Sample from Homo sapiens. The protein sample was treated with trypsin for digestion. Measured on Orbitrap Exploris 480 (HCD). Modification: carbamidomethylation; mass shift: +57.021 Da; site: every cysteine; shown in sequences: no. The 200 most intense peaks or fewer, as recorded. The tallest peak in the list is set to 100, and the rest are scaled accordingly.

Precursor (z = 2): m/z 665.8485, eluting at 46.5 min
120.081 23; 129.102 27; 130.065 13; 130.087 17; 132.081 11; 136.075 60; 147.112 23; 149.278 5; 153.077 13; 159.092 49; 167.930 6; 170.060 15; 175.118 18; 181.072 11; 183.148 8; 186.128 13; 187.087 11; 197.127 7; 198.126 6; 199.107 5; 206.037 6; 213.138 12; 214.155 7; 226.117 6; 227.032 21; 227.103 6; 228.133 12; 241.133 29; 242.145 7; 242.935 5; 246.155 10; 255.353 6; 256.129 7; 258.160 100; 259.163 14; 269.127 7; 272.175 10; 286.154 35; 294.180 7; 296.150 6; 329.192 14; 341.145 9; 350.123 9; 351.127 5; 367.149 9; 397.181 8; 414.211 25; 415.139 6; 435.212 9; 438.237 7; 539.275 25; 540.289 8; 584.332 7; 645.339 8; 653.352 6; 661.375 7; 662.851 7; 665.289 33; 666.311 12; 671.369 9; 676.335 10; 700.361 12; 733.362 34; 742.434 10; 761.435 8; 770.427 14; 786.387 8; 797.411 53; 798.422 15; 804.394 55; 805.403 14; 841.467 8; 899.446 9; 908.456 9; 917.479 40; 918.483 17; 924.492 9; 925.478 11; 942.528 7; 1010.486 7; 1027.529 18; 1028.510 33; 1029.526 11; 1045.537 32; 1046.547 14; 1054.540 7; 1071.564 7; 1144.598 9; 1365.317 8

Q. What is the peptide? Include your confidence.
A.
- WVQLAGHTGSFK, 99%

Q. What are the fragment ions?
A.
| m/z | ion |
|---|---|
| 147.112 | y1 |
| 294.180 | y2 |
| 438.237 | y4 |
| 539.275 | y5 |
| 676.335 | y6 |
| 733.362 | y7 |
| 804.394 | y8 |
| 917.479 | y9 |
| 1045.537 | y10 |
| 1144.598 | y11 |
| 286.154 | b2 |
| 414.211 | b3 |
| 129.102 | y1-H2O |
| 130.087 | y1-NH3 |
| 786.387 | y8-H2O |
| 1027.529 | y10-H2O |
| 1028.510 | y10-NH3 |
| 397.181 | b3-NH3 |
| 258.160 | a2 |
| 228.133 | internal VQ |
| 120.081 | immonium F |
| 159.092 | immonium W |
| 259.163 | a2 13C |
| 805.403 | y8 13C |
| 918.483 | y9 13C |
| 1046.547 | y10 13C |